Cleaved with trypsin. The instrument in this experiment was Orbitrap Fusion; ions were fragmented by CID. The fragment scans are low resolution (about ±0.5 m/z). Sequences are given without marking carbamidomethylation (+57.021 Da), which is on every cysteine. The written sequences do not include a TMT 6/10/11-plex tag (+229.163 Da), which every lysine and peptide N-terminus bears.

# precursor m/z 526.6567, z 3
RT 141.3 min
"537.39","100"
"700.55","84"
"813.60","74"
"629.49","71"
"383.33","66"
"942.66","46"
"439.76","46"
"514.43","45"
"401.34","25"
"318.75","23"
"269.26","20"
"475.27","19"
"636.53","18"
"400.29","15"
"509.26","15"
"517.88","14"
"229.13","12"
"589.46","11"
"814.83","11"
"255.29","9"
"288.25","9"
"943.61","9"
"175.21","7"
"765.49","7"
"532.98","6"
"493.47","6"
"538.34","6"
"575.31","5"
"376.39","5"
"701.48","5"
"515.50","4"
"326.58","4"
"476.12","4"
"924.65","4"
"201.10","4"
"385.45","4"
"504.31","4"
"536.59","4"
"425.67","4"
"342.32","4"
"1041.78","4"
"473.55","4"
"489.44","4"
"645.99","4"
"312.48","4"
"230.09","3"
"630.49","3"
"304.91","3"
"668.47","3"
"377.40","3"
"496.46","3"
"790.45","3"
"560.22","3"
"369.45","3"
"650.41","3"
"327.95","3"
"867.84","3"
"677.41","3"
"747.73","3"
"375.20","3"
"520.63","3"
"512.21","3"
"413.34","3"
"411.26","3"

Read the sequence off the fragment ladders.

Charge 3+ and m/z 526.6567 put the neutral mass of the precursor at 1576.948 Da.

y series, read from the C-terminus, beginning at water plus a proton (19.018):
y1 175.21: +156.19 = R
y2 288.25: +113.04 = L/I
y3 401.34: +113.09 = L/I
y4 514.43: +113.09 = L/I
y5 629.49: +115.06 = D
y6 700.55: +71.06 = A
y7 813.60: +113.05 = L/I
y8 942.66: +129.06 = E
y9 1041.78: +99.12 = V
From the last y ion to the intact peptide (MH+): 536.18 = tentatively C(+57.02) + F, or C(+57.02) + M(+15.99), after taking off the terminal +229.16, order unknown

From a start of one proton (1.007), the b ions read from the N-terminal end:
b2 400.29: +399.28 = tentatively A + V, or G + L/I, after taking off the terminal +229.16, order unknown
b3 537.39: +137.10 = H
b4 636.53: +99.14 = V
b5 765.49: +128.96 = E

Reading, N- to C-terminus: [gap 399.28]HVELADLLLR (unresolved stretches are given as masses). Read L as L or I.

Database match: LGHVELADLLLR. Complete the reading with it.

[TMT6plex]-LG weighs 399.268, for the gap of 399.28.
Its calculated mass is 1576.950 Da, and the precursor gives 1576.948.

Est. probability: 99%
Ion assignments: 175.21 -> y1, 288.25 -> y2, 401.34 -> y3, 514.43 -> y4, 629.49 -> y5, 700.55 -> y6, 813.60 -> y7, 942.66 -> y8, 1041.78 -> y9, 400.29 -> b2, 537.39 -> b3, 269.26 -> b3 2+, 636.53 -> b4, 318.75 -> b4 2+, 765.49 -> b5, 439.76 -> b6 2+, 475.27 -> b7 2+, 532.98 -> b8 2+, 589.46 -> b9 2+, 645.99 -> b10 2+, 496.46 -> y4-H2O, 924.65 -> y8-H2O, 509.26 -> a3, 383.33 -> y3-H2O or b5 2+, 515.50 -> y4 M+1, 538.34 -> b3 M+1, 630.49 -> y5 M+1, 701.48 -> y6 M+1, 943.61 -> y8 M+1